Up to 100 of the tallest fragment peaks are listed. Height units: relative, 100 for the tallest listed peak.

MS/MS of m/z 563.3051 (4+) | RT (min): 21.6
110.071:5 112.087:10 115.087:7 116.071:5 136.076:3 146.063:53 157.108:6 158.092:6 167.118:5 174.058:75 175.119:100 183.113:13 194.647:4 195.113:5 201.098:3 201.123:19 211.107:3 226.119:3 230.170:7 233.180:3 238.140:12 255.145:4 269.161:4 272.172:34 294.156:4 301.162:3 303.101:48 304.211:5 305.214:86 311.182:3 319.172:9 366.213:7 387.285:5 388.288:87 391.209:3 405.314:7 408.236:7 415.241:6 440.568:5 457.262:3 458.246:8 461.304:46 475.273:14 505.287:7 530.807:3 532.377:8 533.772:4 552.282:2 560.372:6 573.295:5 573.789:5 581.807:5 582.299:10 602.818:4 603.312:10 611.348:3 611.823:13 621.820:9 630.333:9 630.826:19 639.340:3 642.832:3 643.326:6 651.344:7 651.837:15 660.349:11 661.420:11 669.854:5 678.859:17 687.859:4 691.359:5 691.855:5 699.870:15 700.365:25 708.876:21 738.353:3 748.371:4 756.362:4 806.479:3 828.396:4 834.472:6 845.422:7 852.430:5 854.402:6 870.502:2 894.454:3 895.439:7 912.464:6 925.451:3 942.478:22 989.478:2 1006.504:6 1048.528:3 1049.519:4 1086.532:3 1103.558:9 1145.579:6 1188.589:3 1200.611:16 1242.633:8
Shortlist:
1. (ac)-MEVK(tmtpro)PPPGRPQPDSGRR - 99%
PTMs: acetylation on the N-terminus and a TMTpro tag on K4; Calculated mass: 2249.2024 Da; Precursor error: -4.9 ppm; Explained intensity: 54%; Bonds covered: 8 of 16; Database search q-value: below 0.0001; Source protein: Heterogeneous nuclear ribonucleoprotein A3 (HNRNPA3, P51991); Position in protein: 1-17; Organism: Homo sapiens; Measured neutral mass: 2249.191 Da
Explained peaks:
- 175.119: y1
- 305.214: intact tag
- 174.058: b1
- 146.063: a1
- 303.101: b2
- 700.365: y13-NH3++
- 708.876: y13++
- 699.870: y13-H2O++
- 651.837: y12-NH3++
- 475.273: y4
- 611.823: y11++
- 238.140: y4++
- 660.349: y12++
- 661.420: internal EVK(tmtpro)
- 112.087: imm. R-NH3
- 603.312: y11-NH3++
- 458.246: y4-NH3
- 532.377: internal VK(tmtpro)
- 408.236: internal PPGR
- 651.344: y12-H2O++
- 895.439: y8-NH3
- 505.287: internal PPPGR
- 157.108: y1-H2O
- 834.472: b4
- 158.092: y1-NH3
- 912.464: y8
- 440.568: y12+++
- 167.118: internal PP-CO
- 195.113: internal PP
- 602.818: y11-H2O++
- 226.119: internal PQ
- 457.262: y4-H2O
- 311.182: internal PGR
- 301.162: internal SGR
- 894.454: y8-H2O
- 806.479: a4

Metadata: Species of origin: Homo sapiens. The sample: strain: LNCaP; material: nuclear lysate. The peptides result from digestion with trypsin. MS2 spectra: HCD, acquired on Orbitrap Exploris 480.